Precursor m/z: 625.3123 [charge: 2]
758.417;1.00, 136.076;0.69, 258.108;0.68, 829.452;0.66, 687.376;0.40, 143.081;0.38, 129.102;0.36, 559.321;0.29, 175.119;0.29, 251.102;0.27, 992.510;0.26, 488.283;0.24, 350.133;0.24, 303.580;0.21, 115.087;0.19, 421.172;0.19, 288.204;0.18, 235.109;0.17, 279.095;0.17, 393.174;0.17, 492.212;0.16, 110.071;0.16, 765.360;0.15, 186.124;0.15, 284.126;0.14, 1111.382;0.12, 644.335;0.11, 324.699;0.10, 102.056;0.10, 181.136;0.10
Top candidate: AADYAAQAAQ[Deamidated]LR
Estimated confidence: 98%
Chemical formula: C53H84N16O19
Monoisotopic mass: 1248.6099 Da
Precursor error: +0.1 ppm
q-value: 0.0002
Measured neutral mass: 1248.610 Da
Fragment matches: y1 +R 175.119 | y2 +L 288.204 | y4 +AQ[Deamidated] 488.283 | y5 +A 559.321 | y6 +Q 687.376 | y7 +A 758.417 | y8 +A 829.452 | y9 +Y 992.510 | b2 +AA 143.081 | b3 +D 258.108 | b4 +Y 421.172 | b5 +A 492.212 | a2 115.087 | a4 393.174 | YA internal 235.109 | DY-CO internal 251.102 | DY internal 279.095 | ADY internal 350.133 | imm Y 136.076

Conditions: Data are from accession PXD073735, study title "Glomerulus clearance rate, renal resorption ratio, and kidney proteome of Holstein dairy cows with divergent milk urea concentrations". The sample analysed here came from Bos taurus. Digestion protease: trypsin. Acquired on Q Exactive HF.